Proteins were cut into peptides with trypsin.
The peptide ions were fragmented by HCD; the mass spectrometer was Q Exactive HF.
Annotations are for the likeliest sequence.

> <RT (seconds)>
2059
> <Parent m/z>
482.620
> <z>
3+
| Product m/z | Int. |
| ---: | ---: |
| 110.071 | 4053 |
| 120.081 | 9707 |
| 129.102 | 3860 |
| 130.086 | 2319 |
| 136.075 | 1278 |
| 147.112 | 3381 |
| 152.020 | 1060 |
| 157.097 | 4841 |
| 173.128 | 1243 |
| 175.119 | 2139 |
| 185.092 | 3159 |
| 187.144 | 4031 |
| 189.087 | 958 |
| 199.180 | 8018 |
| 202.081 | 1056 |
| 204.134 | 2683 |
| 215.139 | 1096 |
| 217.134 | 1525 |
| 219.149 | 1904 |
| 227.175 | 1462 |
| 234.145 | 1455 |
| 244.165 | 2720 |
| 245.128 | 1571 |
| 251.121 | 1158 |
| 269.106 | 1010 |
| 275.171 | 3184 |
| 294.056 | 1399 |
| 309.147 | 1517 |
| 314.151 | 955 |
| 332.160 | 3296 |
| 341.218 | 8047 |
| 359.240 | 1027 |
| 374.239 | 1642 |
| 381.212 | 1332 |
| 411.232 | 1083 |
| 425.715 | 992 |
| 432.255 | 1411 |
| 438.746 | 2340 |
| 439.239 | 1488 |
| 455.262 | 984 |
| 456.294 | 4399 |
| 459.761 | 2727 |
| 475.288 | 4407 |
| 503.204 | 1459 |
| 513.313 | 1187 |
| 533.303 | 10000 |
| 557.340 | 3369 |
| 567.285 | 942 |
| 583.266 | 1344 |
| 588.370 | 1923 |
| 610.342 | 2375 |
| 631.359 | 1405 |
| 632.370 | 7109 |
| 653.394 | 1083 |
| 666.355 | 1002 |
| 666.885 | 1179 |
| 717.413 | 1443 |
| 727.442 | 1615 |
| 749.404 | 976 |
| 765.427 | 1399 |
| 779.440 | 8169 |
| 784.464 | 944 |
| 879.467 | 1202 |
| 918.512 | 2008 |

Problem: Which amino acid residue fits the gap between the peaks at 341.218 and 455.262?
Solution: Gap: 114.044 | Match: asparagine (N) | Residue mass: 114.043

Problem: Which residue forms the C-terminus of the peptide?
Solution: Lysine (K)

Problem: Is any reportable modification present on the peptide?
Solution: No reportable modification.

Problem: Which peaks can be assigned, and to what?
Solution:
y1	147.112
y2	244.165
y3	341.218
y4	455.262
y6	653.394
y8	918.512
y8²⁺	459.761
y11²⁺	610.342
y12²⁺	666.885
b2	227.175
y1-H2O	129.102
y1-NH3	130.086
a2	199.180
immonium H	110.071

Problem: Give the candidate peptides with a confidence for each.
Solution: LLSTIHQVVNPPK [99%]
Another precursor seems to contribute: FMHSPQEITVGAK, charge 3, m/z 482.24; its peaks: y3 275.171, y4 374.239, y5 475.288, b4 503.204, y6 588.370, y7 717.413